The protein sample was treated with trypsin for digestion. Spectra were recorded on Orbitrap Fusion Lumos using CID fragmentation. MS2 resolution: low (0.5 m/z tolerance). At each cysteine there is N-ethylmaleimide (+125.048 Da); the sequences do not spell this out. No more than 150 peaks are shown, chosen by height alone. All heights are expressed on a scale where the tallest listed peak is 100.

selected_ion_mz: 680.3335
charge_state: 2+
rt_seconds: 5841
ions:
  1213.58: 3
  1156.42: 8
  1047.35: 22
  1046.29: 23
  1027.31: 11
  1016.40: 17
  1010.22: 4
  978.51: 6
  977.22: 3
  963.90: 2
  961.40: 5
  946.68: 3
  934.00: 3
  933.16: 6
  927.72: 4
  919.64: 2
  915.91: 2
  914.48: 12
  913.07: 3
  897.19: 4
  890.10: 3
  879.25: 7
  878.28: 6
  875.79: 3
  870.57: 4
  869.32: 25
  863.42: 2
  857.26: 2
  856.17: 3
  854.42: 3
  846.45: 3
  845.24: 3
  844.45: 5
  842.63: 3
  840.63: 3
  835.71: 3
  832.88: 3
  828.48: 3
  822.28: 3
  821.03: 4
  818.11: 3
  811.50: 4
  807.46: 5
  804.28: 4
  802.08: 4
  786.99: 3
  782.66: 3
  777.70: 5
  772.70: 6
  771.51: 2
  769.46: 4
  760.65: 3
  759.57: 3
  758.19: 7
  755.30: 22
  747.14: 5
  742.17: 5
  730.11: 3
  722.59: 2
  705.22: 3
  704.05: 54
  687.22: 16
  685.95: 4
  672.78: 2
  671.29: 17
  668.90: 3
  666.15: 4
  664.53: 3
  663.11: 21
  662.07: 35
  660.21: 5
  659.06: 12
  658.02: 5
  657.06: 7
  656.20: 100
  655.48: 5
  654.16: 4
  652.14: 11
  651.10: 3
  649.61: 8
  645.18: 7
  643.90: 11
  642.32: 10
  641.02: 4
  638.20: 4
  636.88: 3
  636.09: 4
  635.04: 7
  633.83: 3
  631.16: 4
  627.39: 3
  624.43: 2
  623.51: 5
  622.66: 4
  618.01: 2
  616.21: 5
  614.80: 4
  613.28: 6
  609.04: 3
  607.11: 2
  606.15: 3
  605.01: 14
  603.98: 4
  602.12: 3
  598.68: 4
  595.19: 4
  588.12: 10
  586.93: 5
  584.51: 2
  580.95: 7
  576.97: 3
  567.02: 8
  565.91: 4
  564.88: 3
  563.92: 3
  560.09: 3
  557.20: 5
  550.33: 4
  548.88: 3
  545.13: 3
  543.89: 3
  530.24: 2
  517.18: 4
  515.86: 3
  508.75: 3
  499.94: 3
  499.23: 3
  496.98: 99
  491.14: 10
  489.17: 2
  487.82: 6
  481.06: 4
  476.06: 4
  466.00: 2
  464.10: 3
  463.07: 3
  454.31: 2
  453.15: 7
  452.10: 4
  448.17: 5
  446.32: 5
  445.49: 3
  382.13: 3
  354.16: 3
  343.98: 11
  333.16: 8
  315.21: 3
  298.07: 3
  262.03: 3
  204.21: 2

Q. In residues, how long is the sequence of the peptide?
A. 11 amino acid residues.

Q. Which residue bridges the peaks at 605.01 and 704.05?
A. With a residue mass of 99.07, valine (V) matches the gap of 99.04.

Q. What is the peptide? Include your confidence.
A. CDFNVPLIEGK
Certainty: 0.99

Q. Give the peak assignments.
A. {"656.20": "y6", "704.05": "b5", "869.32": "y8", "755.30": "y7", "1016.40": "y9", "671.29": "precursor-18^2+", "687.22": "b5-17", "605.01": "b4", "1027.31": "b8", "343.98": "b2", "588.12": "b4-17", "491.14": "b3", "1156.42": "b9", "657.06": "y6 isotope", "638.20": "y6-18", "897.19": "b7-17", "606.15": "b4 isotope", "705.22": "b5 isotope"}

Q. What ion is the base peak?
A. At m/z 656.20: y6, corresponding to the last 6 residues (PLIEGK), charge 1+.